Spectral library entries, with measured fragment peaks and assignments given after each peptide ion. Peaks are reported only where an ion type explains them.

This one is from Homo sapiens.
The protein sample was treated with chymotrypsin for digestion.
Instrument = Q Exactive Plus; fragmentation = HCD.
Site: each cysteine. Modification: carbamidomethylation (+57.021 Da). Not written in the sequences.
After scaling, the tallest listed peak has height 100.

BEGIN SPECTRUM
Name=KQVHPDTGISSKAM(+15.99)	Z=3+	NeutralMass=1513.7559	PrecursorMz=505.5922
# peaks
- mz = 101.071; abundance = 10; id = imm Q
- mz = 102.055; abundance = 10; id = y1-CH4SO
- mz = 110.072; abundance = 36; id = imm H
- mz = 166.052; abundance = 33; id = y1
- mz = 173.092; abundance = 10; id = y2-CH4SO
- mz = 185.092; abundance = 12; id = internal PD-CO
- mz = 213.087; abundance = 33; id = internal PD
- mz = 216.135; abundance = 15; id = internal SK
- mz = 237.091; abundance = 24; id = y2
- mz = 237.135; abundance = 23; id = internal VH
- mz = 239.151; abundance = 14; id = b2-H2O
- mz = 240.134; abundance = 23; id = b2-NH3
- mz = 303.165; abundance = 10; id = internal SSK
- mz = 314.135; abundance = 13; id = internal PDT
- mz = 339.203; abundance = 13; id = b3-NH3
- mz = 344.674; abundance = 35; id = b6-NH3++
- mz = 353.187; abundance = 31; id = b6++
- mz = 365.189; abundance = 27; id = y3
- mz = 371.156; abundance = 15; id = internal PDTG
- mz = 374.203; abundance = 18; id = internal SSKA
- mz = 395.200; abundance = 9; id = b7-NH3++
- mz = 423.216; abundance = 12; id = b8-H2O++
- mz = 423.710; abundance = 11; id = b8-NH3++
- mz = 432.221; abundance = 24; id = b8++
- mz = 452.215; abundance = 22; id = y4
- mz = 465.292; abundance = 13; id = a4
- mz = 475.272; abundance = 20; id = b4-H2O
- mz = 476.263; abundance = 29; id = b4-NH3
- mz = 493.288; abundance = 80; id = b4
- mz = 499.593; abundance = 18; id = precursor-H2O+++
- mz = 499.916; abundance = 17; id = precursor-NH3+++
- mz = 502.736; abundance = 20; id = y10-H2O++
- mz = 511.744; abundance = 30; id = y10++
- mz = 539.250; abundance = 100; id = y5
- mz = 645.352; abundance = 10; id = y7-CH4SO
- mz = 652.337; abundance = 15; id = y6
- mz = 684.831; abundance = 8; id = y13-H2O++
- mz = 685.322; abundance = 11; id = y13-NH3++
- mz = 709.354; abundance = 33; id = y7
- mz = 810.399; abundance = 20; id = y8
- mz = 846.407; abundance = 12; id = b8-NH3
- mz = 863.438; abundance = 26; id = b8
- mz = 925.421; abundance = 13; id = y9
- mz = 1022.479; abundance = 15; id = y10
END SPECTRUM
Chance of being right: 0.99

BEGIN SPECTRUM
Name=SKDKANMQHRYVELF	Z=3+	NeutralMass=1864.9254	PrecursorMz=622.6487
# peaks
- mz = 101.071; abundance = 7; id = imm Q
- mz = 102.055; abundance = 4; id = imm E
- mz = 110.071; abundance = 8; id = imm H
- mz = 120.081; abundance = 71; id = imm F
- mz = 136.075; abundance = 7; id = imm Y
- mz = 166.086; abundance = 76; id = y1
- mz = 199.107; abundance = 6; id = b2-NH3
- mz = 200.139; abundance = 9; id = internal KA
- mz = 216.133; abundance = 11; id = b2
- mz = 279.170; abundance = 16; id = y2
- mz = 331.160; abundance = 5; id = b3
- mz = 680.332; abundance = 10; id = b11++
- mz = 721.357; abundance = 5; id = b12-NH3++
- mz = 729.864; abundance = 16; id = b12++
- mz = 768.392; abundance = 5; id = y12++
- mz = 785.877; abundance = 14; id = b13-NH3++
- mz = 794.386; abundance = 100; id = b13++
- mz = 825.901; abundance = 10; id = y13++
- mz = 842.416; abundance = 5; id = b14-NH3++
- mz = 850.928; abundance = 33; id = b14++
- mz = 963.496; abundance = 7; id = y7
END SPECTRUM
Chance of being right: 0.98

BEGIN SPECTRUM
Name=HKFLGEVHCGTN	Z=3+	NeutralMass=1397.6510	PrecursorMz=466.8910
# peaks
- mz = 102.055; abundance = 6; id = imm E
- mz = 110.072; abundance = 100; id = imm H
- mz = 120.081; abundance = 25; id = imm F
- mz = 133.043; abundance = 9; id = imm C(cam)
- mz = 133.061; abundance = 85; id = y1
- mz = 217.081; abundance = 5; id = y2-NH3
- mz = 218.058; abundance = 5; id = internal CG
- mz = 248.151; abundance = 11; id = b2-H2O
- mz = 266.161; abundance = 21; id = b2
- mz = 301.096; abundance = 9; id = internal CGT-H2O
- mz = 319.107; abundance = 5; id = internal CGT
- mz = 395.218; abundance = 6; id = b3-H2O
- mz = 461.210; abundance = 6; id = precursor-NH3+++
- mz = 474.756; abundance = 27; id = b8++
- mz = 554.770; abundance = 12; id = b9++
- mz = 571.197; abundance = 5; id = y5-NH3
- mz = 583.285; abundance = 17; id = b10++
- mz = 624.799; abundance = 20; id = b11-H2O++
- mz = 633.804; abundance = 8; id = b11++
- mz = 712.373; abundance = 6; id = b6
- mz = 811.449; abundance = 10; id = b7
- mz = 948.498; abundance = 5; id = b8
END SPECTRUM
Chance of being right: 0.99

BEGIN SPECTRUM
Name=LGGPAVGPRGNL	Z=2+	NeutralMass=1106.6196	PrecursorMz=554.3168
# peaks
- mz = 127.087; abundance = 5; id = internal GP-CO
- mz = 132.102; abundance = 2; id = y1
- mz = 141.102; abundance = 5; id = internal PA-CO
- mz = 143.118; abundance = 3; id = a2
- mz = 155.081; abundance = 8; id = internal GP
- mz = 169.097; abundance = 10; id = internal PA
- mz = 171.113; abundance = 8; id = b2
- mz = 212.103; abundance = 6; id = internal GGP
- mz = 226.118; abundance = 11; id = internal GPA
- mz = 228.133; abundance = 5; id = b3
- mz = 268.165; abundance = 2; id = internal PAV
- mz = 283.140; abundance = 14; id = internal GGPA
- mz = 297.191; abundance = 9; id = a4
- mz = 325.186; abundance = 5; id = b4
- mz = 368.230; abundance = 8; id = a5
- mz = 396.223; abundance = 10; id = b5
- mz = 440.752; abundance = 18; id = y9++
- mz = 467.296; abundance = 8; id = a6
- mz = 469.263; abundance = 4; id = y10++
- mz = 495.292; abundance = 5; id = b6
- mz = 545.305; abundance = 2; id = precursor-H2O++
- mz = 556.318; abundance = 16; id = y5
- mz = 596.316; abundance = 3; id = y6-NH3
- mz = 613.341; abundance = 100; id = y6
- mz = 695.378; abundance = 2; id = y7-NH3
- mz = 712.409; abundance = 37; id = y7
- mz = 783.445; abundance = 16; id = y8
- mz = 880.494; abundance = 6; id = y9
- mz = 937.520; abundance = 5; id = y10
- mz = 994.541; abundance = 20; id = y11
END SPECTRUM
Chance of being right: 0.99

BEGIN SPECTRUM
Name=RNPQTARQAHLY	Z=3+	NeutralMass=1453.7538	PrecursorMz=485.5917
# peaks
- mz = 110.070; abundance = 23; id = imm H
- mz = 112.086; abundance = 1; id = imm R-NH3
- mz = 136.075; abundance = 8; id = imm Y
- mz = 182.081; abundance = 8; id = y1
- mz = 251.149; abundance = 1; id = internal HL
- mz = 271.148; abundance = 2; id = b2
- mz = 295.165; abundance = 9; id = y2
- mz = 412.727; abundance = 2; id = b7++
- mz = 432.227; abundance = 1; id = y3
- mz = 476.752; abundance = 4; id = b8++
- mz = 479.914; abundance = 3; id = precursor-NH3+++
- mz = 503.762; abundance = 1; id = b9-NH3++
- mz = 512.275; abundance = 39; id = b9++
- mz = 571.797; abundance = 1; id = b10-H2O++
- mz = 572.291; abundance = 6; id = b10-NH3++
- mz = 580.804; abundance = 100; id = b10++
- mz = 592.807; abundance = 1; id = y10++
- mz = 637.347; abundance = 6; id = b11++
- mz = 1023.551; abundance = 1; id = b9
END SPECTRUM
Chance of being right: 0.99

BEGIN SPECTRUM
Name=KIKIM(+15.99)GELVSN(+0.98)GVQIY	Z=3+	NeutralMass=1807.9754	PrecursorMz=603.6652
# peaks
- mz = 101.071; abundance = 35; id = imm Q
- mz = 102.055; abundance = 11; id = imm E
- mz = 136.076; abundance = 76; id = imm Y
- mz = 182.081; abundance = 100; id = y1
- mz = 285.155; abundance = 22; id = internal GVQ
- mz = 295.165; abundance = 30; id = y2
- mz = 558.322; abundance = 9; id = b10++
- mz = 615.837; abundance = 14; id = b11++
- mz = 635.345; abundance = 14; id = b12-H2O++
- mz = 644.352; abundance = 38; id = b12++
- mz = 693.885; abundance = 21; id = b13++
- mz = 757.916; abundance = 31; id = b14++
- mz = 929.535; abundance = 9; id = b8
- mz = 1028.615; abundance = 15; id = b9
END SPECTRUM
Chance of being right: 0.98